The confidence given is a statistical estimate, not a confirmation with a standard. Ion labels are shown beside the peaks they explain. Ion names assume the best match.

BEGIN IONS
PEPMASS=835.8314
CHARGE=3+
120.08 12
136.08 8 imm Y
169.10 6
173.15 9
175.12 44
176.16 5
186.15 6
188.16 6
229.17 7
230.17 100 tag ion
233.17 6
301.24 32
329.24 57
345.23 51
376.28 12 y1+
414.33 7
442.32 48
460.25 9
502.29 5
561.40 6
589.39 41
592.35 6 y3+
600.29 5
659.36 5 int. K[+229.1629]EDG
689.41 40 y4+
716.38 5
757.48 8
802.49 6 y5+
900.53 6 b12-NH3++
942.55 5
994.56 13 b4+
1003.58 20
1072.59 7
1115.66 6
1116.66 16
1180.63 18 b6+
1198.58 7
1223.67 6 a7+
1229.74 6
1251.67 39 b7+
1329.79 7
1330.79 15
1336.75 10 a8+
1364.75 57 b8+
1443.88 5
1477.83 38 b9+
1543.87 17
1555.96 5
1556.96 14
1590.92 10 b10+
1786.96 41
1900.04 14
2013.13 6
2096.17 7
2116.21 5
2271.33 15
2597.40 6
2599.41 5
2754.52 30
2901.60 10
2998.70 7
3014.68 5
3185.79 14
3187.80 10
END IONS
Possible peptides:
  [+229.1629]-YK[+229.1629]EDGEALLILLPSEK[+229.1629] (0.99)
Chemical formula: C107[13C]12H196N21[15N]3O33
Precursor error: +0.5 ppm
Backbone bonds with an ion: 10 of 15
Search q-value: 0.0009
Protein: Probable ATP-dependent RNA helicase DDX10 (DDX10, Q13206)
Species: Homo sapiens
Precursor neutral mass: 2504.472 Da
Residues the ladder does not order: Y1-D4, G5-E6, S14-E15

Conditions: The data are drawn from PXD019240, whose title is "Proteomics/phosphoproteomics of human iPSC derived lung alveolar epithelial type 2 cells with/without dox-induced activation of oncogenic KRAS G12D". The specimen is from Homo sapiens. Peptides were generated by digestion with trypsin. Acquisition instrument: Q Exactive HF-X. Note that fragments of known charge are reported as if singly charged.